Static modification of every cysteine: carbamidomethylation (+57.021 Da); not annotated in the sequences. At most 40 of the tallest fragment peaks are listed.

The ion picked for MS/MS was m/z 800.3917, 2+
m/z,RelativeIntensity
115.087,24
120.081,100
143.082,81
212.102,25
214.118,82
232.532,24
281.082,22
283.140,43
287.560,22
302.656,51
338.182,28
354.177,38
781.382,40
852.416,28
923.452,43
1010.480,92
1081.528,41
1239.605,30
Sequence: AAAFSAASAASVQEYR - high, 99%
Modifications: none
Calculated mass: 1598.7689 Da
Mass error: -0.0 ppm
Matched intensity: 72%
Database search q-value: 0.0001
Matched peaks: a2 = 115.087 | imm. F = 120.081 | b2 = 143.082 | b3 = 214.118 | y2 = 338.182 | y6 = 781.382 | y7 = 852.416 | y8 = 923.452 | y9 = 1010.480 | y10 = 1081.528 | y12 = 1239.605

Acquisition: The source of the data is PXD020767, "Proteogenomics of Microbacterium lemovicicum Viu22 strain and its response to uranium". Sample source (organism): Microbacterium sp. LEw-1055. Conditions of this sample: strain: Viu22. Enzyme used for proteolysis: trypsin. Measurements were performed with Q Exactive HF as the instrument.